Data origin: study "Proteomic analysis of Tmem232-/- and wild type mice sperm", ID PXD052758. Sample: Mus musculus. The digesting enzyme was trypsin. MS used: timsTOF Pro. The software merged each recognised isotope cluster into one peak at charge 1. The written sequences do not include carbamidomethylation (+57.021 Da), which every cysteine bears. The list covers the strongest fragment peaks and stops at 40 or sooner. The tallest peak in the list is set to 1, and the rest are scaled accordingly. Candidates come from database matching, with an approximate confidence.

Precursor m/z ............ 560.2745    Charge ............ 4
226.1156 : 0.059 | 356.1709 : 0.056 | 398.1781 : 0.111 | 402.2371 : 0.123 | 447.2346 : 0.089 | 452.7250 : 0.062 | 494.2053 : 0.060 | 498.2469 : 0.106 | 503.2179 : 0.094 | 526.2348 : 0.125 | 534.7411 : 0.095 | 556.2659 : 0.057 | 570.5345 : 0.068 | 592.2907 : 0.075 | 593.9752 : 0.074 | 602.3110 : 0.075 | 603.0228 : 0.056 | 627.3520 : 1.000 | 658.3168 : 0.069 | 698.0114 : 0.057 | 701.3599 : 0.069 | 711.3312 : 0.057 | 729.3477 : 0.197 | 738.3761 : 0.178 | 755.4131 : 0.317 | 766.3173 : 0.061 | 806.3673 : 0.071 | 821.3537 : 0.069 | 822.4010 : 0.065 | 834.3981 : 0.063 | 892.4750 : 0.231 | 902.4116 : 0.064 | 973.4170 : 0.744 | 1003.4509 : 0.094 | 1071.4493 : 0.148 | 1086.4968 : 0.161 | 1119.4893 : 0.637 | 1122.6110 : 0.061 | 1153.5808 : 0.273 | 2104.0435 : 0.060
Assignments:
y3 +QVR: 402.2371
y5 +PQ: 627.3520
y6 +Q: 755.4131
y7 +H: 892.4750
b6: 729.3477
b8 +ED: 973.4170
b9 +I: 1086.4968
b13++: 806.3673
y6-NH3: 738.3761
b6-H2O: 711.3312
b6-H2O++: 356.1709
b9-H2O++: 534.7411
int(QP): 226.1156
int(PYH): 398.1781
int(PYHQ): 526.2348
Best match: AKREDEEDIPYHQPQQVR [probable]
Mods: none; Formula: C95H148N30O33; Calculated mass: 2237.0825 Da; Mass error: -6.1 ppm; Cleavages seen: 7 of 17; Protein's organism: Mus musculus; Precursor neutral mass: 2237.069 Da; Residues whose order the peaks leave open: A1-E6, E7-D8, P10-Y11, P14-Q15, Q16-R18